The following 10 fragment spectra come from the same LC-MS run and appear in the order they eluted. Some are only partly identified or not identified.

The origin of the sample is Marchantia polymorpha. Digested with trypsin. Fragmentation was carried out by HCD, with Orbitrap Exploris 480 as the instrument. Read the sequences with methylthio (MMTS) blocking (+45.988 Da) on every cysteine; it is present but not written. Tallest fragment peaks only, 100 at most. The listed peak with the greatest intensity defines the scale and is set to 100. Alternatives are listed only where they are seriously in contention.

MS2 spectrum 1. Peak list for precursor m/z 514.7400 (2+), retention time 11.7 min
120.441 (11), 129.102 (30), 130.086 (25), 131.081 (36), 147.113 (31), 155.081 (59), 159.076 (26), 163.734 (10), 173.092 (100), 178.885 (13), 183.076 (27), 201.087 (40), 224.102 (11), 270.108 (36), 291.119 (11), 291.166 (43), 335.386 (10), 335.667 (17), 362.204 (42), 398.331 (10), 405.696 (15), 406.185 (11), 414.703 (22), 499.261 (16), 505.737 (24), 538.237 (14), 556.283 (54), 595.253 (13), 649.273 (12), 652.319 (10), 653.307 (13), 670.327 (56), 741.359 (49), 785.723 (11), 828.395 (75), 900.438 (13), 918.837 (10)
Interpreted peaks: y1-H2O = 129.102 | y1-NH3 = 130.086 | internal-AS-CO = 131.081 | y1 = 147.113 | internal-AS = 159.076 | a2 = 173.092 | b2-H2O = 183.076 | b2 = 201.087 | b3-H2O = 270.108 | y3 = 291.166 | y7^2 = 335.667 | y4 = 362.204 | y9-H2O^2 = 405.696 | y9-NH3^2 = 406.185 | y9^2 = 414.703 | y5 = 499.261 | precursor-H2O^2 = 505.737 | y6 = 556.283 | b7-H2O = 649.273 | y7-H2O = 652.319 | y7-NH3 = 653.307 | y7 = 670.327 | y8 = 741.359 | y9 = 828.395
Suggested sequence: EASANGHAGSK (prob. 0.99)
Monoisotopic mass: 1027.4683 Da
Cleavages seen: 8 of 10
Protein match: Uncharacterized protein (AXG93_399s1250, A0A176WL04)
Taxon: Marchantia polymorpha
Observed mass: 1027.465 Da

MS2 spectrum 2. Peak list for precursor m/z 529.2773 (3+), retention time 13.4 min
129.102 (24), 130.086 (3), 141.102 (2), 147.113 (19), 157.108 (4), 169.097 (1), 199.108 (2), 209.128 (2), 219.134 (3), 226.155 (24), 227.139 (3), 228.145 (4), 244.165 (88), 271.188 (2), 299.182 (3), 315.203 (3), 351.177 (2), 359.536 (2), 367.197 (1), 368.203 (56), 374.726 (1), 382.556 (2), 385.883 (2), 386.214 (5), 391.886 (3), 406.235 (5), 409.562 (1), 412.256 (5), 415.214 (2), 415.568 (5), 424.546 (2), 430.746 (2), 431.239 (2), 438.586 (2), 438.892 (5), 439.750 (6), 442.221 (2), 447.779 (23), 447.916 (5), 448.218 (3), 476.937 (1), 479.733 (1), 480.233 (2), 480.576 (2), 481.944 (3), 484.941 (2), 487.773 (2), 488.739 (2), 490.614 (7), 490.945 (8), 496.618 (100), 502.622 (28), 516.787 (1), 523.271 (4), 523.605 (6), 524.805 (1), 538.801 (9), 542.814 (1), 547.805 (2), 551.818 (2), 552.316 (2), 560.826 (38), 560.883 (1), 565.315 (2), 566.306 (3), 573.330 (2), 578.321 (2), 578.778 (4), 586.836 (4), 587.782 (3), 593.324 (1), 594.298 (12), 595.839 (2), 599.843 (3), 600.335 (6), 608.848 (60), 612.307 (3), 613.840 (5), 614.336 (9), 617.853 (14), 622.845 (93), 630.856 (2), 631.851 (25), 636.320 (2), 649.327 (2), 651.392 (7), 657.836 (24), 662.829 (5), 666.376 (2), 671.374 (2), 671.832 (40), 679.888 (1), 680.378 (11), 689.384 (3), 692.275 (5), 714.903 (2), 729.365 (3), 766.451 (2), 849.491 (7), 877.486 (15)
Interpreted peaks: y1-H2O = 129.102 | y1-NH3 = 130.086 | internal-PA-CO = 141.102 | y1 = 147.113 | internal-PA = 169.097 | internal-PT = 199.108 | y2-H2O = 226.155 | y2-NH3 = 227.139 | b2 = 228.145 | y2 = 244.165 | a3 = 271.188 | b3 = 299.182 | y3 = 315.203 | internal-PTPA = 367.197 | b4-H3PO4 = 368.203 | y7-H2O^2 = 374.726 | y4 = 412.256 | b8-H3PO4^2 = 439.750 | y8^2 = 447.779 | b8-H2O^2 = 479.733 | b8^2 = 488.739 | precursor-H3PO4^3 = 496.618 | precursor-H2O^3 = 523.271 | precursor-NH3^3 = 523.605 | b10-H3PO4^2 = 538.801 | y10-H2O^2 = 551.818 | y10-NH3^2 = 552.316 | y10^2 = 560.826 | b10-H2O^2 = 578.778 | y6-NH3 = 593.324 | b6-H3PO4 = 594.298 | b12-H3PO4^2 = 622.845 | y12-H3PO4^2 = 630.856 | b11^2 = 636.320 | b12-H2O^2 = 662.829 | y13-H3PO4^2 = 666.376 | b13-H3PO4^2 = 671.374 | b12^2 = 671.832 | b6 = 692.275 | y7 = 766.451
Suggested sequence: RAAS[Phospho]PEKRPTPAPK (prob. 0.98)
Monoisotopic mass: 1584.8137 Da
Cleavages seen: 10 of 13
Observed mass: 1584.810 Da

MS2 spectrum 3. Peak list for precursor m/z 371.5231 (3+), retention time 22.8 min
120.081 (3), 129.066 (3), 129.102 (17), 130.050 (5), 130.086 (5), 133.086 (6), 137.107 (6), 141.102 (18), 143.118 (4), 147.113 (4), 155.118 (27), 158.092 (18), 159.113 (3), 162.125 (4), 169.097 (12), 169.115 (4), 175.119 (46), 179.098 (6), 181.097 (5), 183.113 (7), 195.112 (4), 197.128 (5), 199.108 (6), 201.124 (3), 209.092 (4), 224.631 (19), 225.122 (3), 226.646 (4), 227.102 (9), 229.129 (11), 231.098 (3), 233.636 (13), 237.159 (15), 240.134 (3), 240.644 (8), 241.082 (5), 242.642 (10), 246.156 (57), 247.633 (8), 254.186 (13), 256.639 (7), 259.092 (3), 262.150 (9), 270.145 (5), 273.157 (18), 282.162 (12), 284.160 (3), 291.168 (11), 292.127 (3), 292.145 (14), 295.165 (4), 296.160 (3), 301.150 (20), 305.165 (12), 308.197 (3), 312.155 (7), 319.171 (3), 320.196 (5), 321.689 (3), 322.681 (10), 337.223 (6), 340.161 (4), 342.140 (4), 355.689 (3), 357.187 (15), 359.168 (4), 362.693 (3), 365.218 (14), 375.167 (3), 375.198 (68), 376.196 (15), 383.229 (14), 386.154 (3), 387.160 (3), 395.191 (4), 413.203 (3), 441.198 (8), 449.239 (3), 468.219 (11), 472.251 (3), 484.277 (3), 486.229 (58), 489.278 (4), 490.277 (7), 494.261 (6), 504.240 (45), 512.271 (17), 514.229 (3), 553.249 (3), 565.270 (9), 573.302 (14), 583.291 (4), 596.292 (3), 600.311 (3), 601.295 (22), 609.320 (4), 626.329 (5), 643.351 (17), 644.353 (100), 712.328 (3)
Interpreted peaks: y1-NH3 = 158.092 | y1 = 175.119 | y3-H2O^2 = 179.098 | b3-H2O^2 = 183.113 | internal-EP-CO = 199.108 | internal-EP-H2O = 209.092 | internal-EP = 227.102 | y2-NH3 = 229.129 | internal-EE-CO = 231.098 | b2-NH3 = 237.159 | internal-EE-H2O = 241.082 | y2 = 246.156 | b4-H2O^2 = 247.633 | b2 = 254.186 | b4^2 = 256.639 | internal-EE = 259.092 | y5-H2O^2 = 292.145 | b5-H2O^2 = 296.160 | y5^2 = 301.150 | b5^2 = 305.165 | y3-H2O = 357.187 | b3-H2O = 365.218 | y3 = 375.198 | b3 = 383.229 | a4 = 484.277 | y4-H2O = 486.229 | b4-H2O = 494.261 | y4 = 504.240 | b4 = 512.271 | y5 = 601.295 | b5 = 609.320 | y6-H2O = 712.328
Suggested sequence: [Delta:H(2)C(2)]-VKEEPEEAR (prob. 0.85)
Monoisotopic mass: 1111.5510 Da
Cleavages seen: 7 of 8
Protein match: Uncharacterized protein (AXG93_4486s1110, A0A176W938)
Taxon: Marchantia polymorpha
Observed mass: 1111.547 Da

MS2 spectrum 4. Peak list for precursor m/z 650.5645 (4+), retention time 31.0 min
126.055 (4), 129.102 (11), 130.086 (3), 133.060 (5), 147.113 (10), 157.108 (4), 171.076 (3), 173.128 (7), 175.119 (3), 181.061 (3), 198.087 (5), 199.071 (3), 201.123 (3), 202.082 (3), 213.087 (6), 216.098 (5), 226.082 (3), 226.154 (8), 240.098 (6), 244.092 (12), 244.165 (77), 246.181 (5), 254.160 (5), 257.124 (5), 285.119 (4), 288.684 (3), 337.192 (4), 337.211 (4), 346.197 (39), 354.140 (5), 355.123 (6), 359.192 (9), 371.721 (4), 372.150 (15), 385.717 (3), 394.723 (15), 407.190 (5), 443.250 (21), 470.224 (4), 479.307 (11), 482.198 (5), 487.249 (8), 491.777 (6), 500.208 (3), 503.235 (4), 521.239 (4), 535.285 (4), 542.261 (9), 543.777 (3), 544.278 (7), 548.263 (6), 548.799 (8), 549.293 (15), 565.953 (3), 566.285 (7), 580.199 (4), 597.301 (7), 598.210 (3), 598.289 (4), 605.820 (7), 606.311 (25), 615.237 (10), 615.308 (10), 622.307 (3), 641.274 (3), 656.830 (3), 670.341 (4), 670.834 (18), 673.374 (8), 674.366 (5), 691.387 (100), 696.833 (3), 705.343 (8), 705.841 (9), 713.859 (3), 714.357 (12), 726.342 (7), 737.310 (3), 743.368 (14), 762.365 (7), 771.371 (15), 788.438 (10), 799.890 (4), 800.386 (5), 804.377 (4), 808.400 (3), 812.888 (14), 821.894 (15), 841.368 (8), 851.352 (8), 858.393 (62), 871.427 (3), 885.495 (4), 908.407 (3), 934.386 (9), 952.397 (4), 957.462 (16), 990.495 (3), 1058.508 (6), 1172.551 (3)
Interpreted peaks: y1-H2O = 129.102 | y1-NH3 = 130.086 | y1 = 147.113 | internal-TV-CO = 173.128 | internal-NT-H2O = 198.087 | internal-TV = 201.123 | internal-SN = 202.082 | internal-PD = 213.087 | internal-NT = 216.098 | y2-H2O = 226.154 | internal-DQ = 244.092 | y2 = 244.165 | b2 = 254.160 | internal-QQ = 257.124 | b5^2 = 288.684 | b6-H2O^2 = 337.192 | b6^2 = 346.197 | y3 = 359.192 | internal-DQQ = 372.150 | b7-H2O^2 = 385.717 | b7^2 = 394.723 | internal-PDPP = 407.190 | b8^2 = 443.250 | y4-NH3 = 470.224 | b4 = 479.307 | y4 = 487.249 | b9^2 = 491.777 | internal-DQQQ = 500.208 | internal-PPKPD = 535.285 | b15^3 = 548.263 | b10^2 = 548.799 | y5-H2O = 597.301 | b11^2 = 606.311 | y5 = 615.308 | b12^2 = 670.834 | b6-H2O = 673.374 | b6-NH3 = 674.366 | b6 = 691.387 | b13-H2O^2 = 705.343 | b13-NH3^2 = 705.841 | y6-NH3 = 726.342 | y6 = 743.368 | b14-H2O^2 = 762.365 | b14^2 = 771.371 | b7 = 788.438 | b15-H2O^2 = 812.888 | b15^2 = 821.894 | y7-NH3 = 841.368 | y7 = 858.393 | b16^2 = 871.427 | b8 = 885.495 | y8 = 957.462 | y9 = 1058.508 | y10 = 1172.551
Suggested sequence: RPPKPDPPPNN[Deamidated]ESNTVDQQQDPK (prob. 0.60); else RPPKPDPPPN[Deamidated]NESNTVDQQQDPK (prob. 0.35)
The doubt is over which residue is modified.
Observed mass: 2598.229 Da

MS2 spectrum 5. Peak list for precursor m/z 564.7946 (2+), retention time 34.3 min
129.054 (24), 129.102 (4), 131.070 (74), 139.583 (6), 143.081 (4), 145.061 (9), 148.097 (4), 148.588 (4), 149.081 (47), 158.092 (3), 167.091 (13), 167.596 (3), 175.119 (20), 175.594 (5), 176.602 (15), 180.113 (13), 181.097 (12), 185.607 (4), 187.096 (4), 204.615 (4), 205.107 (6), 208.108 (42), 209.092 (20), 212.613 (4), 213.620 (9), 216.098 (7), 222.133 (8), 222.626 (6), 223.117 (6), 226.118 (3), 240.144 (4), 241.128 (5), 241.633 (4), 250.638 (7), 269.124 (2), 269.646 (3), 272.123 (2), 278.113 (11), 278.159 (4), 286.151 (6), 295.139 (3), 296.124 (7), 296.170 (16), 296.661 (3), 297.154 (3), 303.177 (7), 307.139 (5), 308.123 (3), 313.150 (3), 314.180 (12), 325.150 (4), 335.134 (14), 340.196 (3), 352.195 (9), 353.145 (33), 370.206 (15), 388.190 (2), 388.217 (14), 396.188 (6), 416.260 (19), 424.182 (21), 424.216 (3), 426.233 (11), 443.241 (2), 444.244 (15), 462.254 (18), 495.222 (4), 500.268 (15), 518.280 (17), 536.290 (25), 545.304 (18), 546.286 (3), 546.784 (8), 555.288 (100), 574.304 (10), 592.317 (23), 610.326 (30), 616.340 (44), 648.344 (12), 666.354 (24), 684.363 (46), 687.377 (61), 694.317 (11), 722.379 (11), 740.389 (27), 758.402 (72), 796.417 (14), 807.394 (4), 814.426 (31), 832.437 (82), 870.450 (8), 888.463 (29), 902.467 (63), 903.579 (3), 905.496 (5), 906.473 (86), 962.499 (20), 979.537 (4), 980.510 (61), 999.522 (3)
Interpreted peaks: y1-NH3 = 158.092 | y1 = 175.119 | b2-H2O = 208.108 | b2-NH3 = 209.092 | internal-SGA = 216.098 | b2 = 226.118 | internal-AAE = 272.123 | y2-NH3 = 286.151 | b3-H2O = 295.139 | b3-NH3 = 296.124 | y2 = 303.177 | b3 = 313.150 | b4-NH3 = 353.145 | y3 = 416.260 | b5-NH3 = 424.182 | b6-NH3 = 495.222 | y10^2 = 500.268 | y4 = 545.304 | precursor-H2O^2 = 555.288 | y5 = 616.340 | y6 = 687.377 | b8-H2O = 694.317 | b9-H2O = 807.394 | y9 = 902.467 | y10 = 999.522
Suggested sequence: QPSGAAAELQR as its M+1 isotope (prob. 0.99)
Monoisotopic mass: 1126.5731 Da
Cleavages seen: 9 of 10
Protein match: Zinc-ribbon domain-containing protein (Mp_1g20340, A0AAF6AS88)
Taxon: Marchantia polymorpha
Observed mass: 1127.575 Da (M+1 peak)

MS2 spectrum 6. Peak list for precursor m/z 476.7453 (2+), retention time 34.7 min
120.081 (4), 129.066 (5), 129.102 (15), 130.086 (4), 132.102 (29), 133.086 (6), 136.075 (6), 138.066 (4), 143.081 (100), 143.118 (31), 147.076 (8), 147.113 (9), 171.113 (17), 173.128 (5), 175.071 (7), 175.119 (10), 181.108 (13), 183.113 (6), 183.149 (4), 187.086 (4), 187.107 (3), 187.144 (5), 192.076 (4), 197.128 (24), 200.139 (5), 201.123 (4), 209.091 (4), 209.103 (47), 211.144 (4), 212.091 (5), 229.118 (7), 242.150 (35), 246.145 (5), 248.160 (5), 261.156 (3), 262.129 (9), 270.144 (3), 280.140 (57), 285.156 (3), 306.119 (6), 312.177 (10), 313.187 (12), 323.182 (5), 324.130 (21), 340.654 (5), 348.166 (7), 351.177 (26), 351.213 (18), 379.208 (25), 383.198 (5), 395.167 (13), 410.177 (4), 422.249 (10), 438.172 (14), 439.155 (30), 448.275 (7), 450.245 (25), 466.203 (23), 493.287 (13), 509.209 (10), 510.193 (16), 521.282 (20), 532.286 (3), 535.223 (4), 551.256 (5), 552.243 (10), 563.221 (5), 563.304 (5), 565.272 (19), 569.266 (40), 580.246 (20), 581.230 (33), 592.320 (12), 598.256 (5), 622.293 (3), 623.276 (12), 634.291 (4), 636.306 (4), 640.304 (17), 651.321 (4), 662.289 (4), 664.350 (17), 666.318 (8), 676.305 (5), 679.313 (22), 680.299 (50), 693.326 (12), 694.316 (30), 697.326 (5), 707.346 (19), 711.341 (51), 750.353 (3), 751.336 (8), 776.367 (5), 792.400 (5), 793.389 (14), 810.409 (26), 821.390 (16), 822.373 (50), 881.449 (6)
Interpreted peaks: y1 = 132.102 | b2 = 143.081 | y2-NH3 = 229.118 | b3 = 242.150 | y2 = 246.145 | internal-AAH = 280.140 | b4 = 313.187 | internal-HAD = 324.130 | internal-AAHA = 351.177 | internal-VAAH = 379.208 | internal-AHAD = 395.167 | internal-HADN = 438.172 | a6 = 493.287 | b6 = 521.282 | y5-H2O = 551.256 | y5-NH3 = 552.243 | y5 = 569.266 | b7 = 592.320 | y6-H2O = 622.293 | y6-NH3 = 623.276 | y6 = 640.304 | y7-H2O = 693.326 | y7-NH3 = 694.316 | b8 = 707.346 | y7 = 711.341 | y8-H2O = 792.400 | y8-NH3 = 793.389 | y8 = 810.409 | b9 = 821.390 | y9 = 881.449
Suggested sequence: AAVAAHADNL (prob. 0.99)
Monoisotopic mass: 951.4774 Da
Cleavages seen: 9 of 9
Protein match: Dihydrolipoyl dehydrogenase (AXG93_369s1030, A0A176VSI1)
Taxon: Marchantia polymorpha
Observed mass: 951.476 Da

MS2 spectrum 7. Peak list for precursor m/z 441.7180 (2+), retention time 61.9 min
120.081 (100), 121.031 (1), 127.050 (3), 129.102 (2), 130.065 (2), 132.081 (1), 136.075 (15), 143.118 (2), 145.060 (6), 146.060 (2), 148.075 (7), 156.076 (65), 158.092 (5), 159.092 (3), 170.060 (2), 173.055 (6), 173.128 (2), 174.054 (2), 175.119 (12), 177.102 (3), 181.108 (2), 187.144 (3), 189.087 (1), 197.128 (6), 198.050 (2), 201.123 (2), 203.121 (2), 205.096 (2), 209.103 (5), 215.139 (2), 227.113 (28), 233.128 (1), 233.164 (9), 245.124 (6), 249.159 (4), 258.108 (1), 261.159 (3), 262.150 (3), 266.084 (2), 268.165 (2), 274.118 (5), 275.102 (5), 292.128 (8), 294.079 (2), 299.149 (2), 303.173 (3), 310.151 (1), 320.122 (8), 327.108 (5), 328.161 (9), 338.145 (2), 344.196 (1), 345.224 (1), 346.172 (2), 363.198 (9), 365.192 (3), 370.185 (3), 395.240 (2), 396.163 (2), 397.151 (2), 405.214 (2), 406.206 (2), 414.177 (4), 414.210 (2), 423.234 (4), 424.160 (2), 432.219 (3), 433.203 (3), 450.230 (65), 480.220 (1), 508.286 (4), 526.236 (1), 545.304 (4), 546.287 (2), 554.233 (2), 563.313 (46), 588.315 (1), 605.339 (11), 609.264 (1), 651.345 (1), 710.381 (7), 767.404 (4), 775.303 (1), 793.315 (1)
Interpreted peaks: imm. F = 120.081 | a2 = 145.060 | y1-NH3 = 158.092 | b2 = 173.055 | internal-LS-CO = 173.128 | y1 = 175.119 | internal-GF-CO = 177.102 | internal-ST = 189.087 | internal-LS = 201.123 | internal-GF = 205.096 | internal-FL-CO = 233.164 | y2-NH3 = 245.124 | internal-FL = 261.159 | y2 = 262.150 | a3 = 292.128 | b3 = 320.122 | y3-NH3 = 346.172 | y3 = 363.198 | a4 = 405.214 | y4-H2O = 432.219 | b4 = 433.203 | y4 = 450.230 | y5-H2O = 545.304 | y5-NH3 = 546.287 | y5 = 563.313 | y6 = 710.381 | y7 = 767.404
Suggested sequence: N[Deamidated]GFLSTSR (prob. 0.99)
Monoisotopic mass: 881.4243 Da
Cleavages seen: 7 of 7
Observed mass: 881.421 Da

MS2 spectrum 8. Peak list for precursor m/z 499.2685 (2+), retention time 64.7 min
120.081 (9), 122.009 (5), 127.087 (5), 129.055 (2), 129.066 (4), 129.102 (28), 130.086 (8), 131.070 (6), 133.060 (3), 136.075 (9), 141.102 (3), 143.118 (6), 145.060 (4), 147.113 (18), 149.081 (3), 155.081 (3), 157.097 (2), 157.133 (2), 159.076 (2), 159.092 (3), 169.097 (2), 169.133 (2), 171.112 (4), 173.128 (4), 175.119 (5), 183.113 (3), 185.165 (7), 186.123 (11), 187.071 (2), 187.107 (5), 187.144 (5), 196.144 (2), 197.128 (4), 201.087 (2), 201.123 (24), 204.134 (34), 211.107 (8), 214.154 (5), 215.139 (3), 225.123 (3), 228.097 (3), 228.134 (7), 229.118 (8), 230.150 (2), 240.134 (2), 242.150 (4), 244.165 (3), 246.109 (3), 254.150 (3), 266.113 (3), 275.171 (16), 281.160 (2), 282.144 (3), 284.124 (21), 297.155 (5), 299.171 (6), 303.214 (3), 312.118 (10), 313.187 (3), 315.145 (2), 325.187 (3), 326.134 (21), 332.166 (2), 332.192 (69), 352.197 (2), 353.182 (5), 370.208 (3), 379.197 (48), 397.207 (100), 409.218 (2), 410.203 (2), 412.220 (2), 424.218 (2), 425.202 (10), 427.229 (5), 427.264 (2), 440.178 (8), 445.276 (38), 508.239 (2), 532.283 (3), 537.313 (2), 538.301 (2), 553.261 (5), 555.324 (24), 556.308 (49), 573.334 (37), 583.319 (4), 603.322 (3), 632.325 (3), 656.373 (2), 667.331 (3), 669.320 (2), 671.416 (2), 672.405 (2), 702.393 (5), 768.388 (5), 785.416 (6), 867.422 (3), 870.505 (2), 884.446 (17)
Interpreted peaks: internal-GA = 129.066 | y1-H2O = 129.102 | y1-NH3 = 130.086 | internal-IG-CO = 143.118 | y1 = 147.113 | internal-IG = 171.112 | y2-H2O = 186.123 | y2-NH3 = 187.107 | a2 = 201.123 | y2 = 204.134 | b2-H2O = 211.107 | internal-QI-CO = 214.154 | internal-VQ = 228.134 | b2 = 229.118 | internal-QI = 242.150 | y3 = 275.171 | internal-QIG = 299.171 | internal-DD[Dehydrated]V = 312.118 | b3 = 326.134 | y4 = 332.192 | internal-QIGA = 370.208 | a4 = 397.207 | b4 = 425.202 | internal-DD[Dehydrated]VQ = 440.178 | y5 = 445.276 | b5 = 553.261 | y6-NH3 = 556.308 | y6 = 573.334 | y7 = 672.405 | y9-NH3 = 867.422 | y9 = 884.446
Suggested sequence: LDD[Dehydrated]VQIGAGK (prob. 0.55); else LD[Dehydrated]DVQIGAGK (prob. 0.30)
The doubt is over which residue is modified.
Protein match: Uncharacterized protein (AXG93_3102s1480, A0A176W9S1)
Taxon: Marchantia polymorpha
Observed mass: 996.522 Da

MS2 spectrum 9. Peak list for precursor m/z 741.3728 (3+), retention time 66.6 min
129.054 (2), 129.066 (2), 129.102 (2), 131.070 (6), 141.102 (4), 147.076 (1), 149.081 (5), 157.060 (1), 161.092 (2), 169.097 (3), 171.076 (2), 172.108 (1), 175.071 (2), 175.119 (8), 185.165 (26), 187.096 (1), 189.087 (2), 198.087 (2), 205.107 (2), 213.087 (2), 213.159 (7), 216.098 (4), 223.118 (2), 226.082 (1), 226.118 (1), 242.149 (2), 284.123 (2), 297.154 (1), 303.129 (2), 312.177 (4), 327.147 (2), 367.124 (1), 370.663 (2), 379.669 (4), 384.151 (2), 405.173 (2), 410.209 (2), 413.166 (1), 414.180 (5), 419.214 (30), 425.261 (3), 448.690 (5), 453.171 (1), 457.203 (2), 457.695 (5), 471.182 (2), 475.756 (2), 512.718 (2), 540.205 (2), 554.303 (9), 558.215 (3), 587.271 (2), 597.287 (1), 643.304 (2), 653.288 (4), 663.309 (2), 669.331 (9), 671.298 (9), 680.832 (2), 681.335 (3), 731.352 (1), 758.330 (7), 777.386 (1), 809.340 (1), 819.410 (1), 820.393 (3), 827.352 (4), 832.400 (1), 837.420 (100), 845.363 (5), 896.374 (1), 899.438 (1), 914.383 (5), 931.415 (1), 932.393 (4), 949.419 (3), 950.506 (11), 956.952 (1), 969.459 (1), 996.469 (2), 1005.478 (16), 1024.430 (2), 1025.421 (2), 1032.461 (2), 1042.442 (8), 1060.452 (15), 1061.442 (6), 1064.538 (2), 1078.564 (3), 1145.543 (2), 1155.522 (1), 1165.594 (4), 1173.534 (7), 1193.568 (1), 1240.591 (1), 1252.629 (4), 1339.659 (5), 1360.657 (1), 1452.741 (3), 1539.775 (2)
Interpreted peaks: internal-PA-CO = 141.102 | internal-SS-CO = 147.076 | internal-SS-H2O = 157.060 | internal-PA = 169.097 | internal-SS = 175.071 | y1 = 175.119 | a2 = 185.165 | internal-SQ-H2O = 198.087 | internal-PN[Deamidated] = 213.087 | b2 = 213.159 | internal-SQ = 216.098 | internal-QL = 242.149 | internal-PAD = 284.123 | internal-SSQ = 303.129 | y2 = 312.177 | internal-PN[Deamidated]GN = 384.151 | y7-H2O^2 = 410.209 | internal-PADE = 413.166 | y7^2 = 419.214 | y3 = 425.261 | internal-PN[Deamidated]GNS = 471.182 | y8^2 = 475.756 | y4 = 554.303 | internal-PN[Deamidated]GNSS = 558.215 | internal-PADEIH = 663.309 | y5 = 669.331 | y7-H2O = 819.410 | y7-NH3 = 820.393 | y7 = 837.420 | y17^2 = 899.438 | y8 = 950.506 | y18^2 = 956.952 | y19-H2O^2 = 996.469 | y19^2 = 1005.478 | y9 = 1078.564 | y10 = 1165.594 | y11 = 1252.629 | y12 = 1339.659 | y13 = 1452.741 | y14 = 1539.775
Suggested sequence: VIPN[Deamidated]GNSSLSSSQLPADEIHR (prob. 0.90)
Monoisotopic mass: 2221.0975 Da
Cleavages seen: 16 of 20
Observed mass: 2221.097 Da

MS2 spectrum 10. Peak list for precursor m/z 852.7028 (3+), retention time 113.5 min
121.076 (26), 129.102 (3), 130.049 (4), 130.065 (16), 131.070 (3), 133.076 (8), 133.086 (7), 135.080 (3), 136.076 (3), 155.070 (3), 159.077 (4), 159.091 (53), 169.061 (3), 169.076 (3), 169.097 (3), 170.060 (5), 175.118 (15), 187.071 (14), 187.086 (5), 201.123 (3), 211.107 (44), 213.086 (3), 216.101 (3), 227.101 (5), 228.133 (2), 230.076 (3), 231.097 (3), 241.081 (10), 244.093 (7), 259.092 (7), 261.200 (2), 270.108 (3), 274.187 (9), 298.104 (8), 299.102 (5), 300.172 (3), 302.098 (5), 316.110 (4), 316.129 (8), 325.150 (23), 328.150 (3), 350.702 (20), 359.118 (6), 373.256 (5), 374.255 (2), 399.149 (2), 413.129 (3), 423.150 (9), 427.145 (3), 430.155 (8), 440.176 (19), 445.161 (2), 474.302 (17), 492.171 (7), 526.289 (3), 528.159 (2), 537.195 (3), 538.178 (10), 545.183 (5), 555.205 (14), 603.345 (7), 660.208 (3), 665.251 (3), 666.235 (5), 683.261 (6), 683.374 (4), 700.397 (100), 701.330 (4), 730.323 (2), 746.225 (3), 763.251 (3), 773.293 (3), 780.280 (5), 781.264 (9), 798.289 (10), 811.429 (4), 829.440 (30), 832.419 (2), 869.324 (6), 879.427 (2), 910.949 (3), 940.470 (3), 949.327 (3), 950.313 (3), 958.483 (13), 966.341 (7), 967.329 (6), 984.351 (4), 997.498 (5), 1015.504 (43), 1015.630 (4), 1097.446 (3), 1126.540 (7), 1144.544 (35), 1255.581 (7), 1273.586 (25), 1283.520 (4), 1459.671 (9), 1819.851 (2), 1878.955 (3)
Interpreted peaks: internal-DA-CO = 159.077 | imm. W = 159.091 | y1 = 175.118 | internal-DA = 187.071 | internal-TV = 201.123 | b2 = 211.107 | internal-ET-H2O = 213.086 | internal-EP = 227.101 | internal-ND = 230.076 | internal-ET = 231.097 | internal-EE-H2O = 241.081 | internal-DQ = 244.093 | internal-EE = 259.092 | y2 = 274.187 | internal-LW = 300.172 | internal-DAD = 302.098 | internal-WE = 316.129 | b3 = 325.150 | internal-PET = 328.150 | y6^2 = 350.702 | internal-DDQ = 359.118 | y3 = 373.256 | b4-NH3 = 423.150 | internal-DQDA = 430.155 | b4 = 440.176 | y4 = 474.302 | internal-PETVV = 526.289 | b5-H2O = 537.195 | b5-NH3 = 538.178 | b5 = 555.205 | y5 = 603.345 | b6-H2O = 665.251 | b6-NH3 = 666.235 | b6 = 683.261 | y6-NH3 = 683.374 | y6 = 700.397 | b7-H2O = 780.280 | b7-NH3 = 781.264 | b7 = 798.289 | y7-H2O = 811.429 | y7 = 829.440 | b8 = 869.324 | y8-H2O = 940.470 | y8 = 958.483 | b9-H2O = 966.341 | b9-NH3 = 967.329 | b9 = 984.351 | y9-H2O = 997.498 | y9 = 1015.504 | y10-H2O = 1126.540 | y10 = 1144.544 | y11-H2O = 1255.581 | y11 = 1273.586 | b11 = 1283.520 | y12 = 1459.671
Suggested sequence: LN[Ammonia-loss]NDDQDADLWEEGEEPETVVR (prob. 0.40); else LNN[Ammonia-loss]DDQDADLWEEGEEPETVVR (prob. 0.30)
The doubt is over which residue is modified.
Observed mass: 2555.087 Da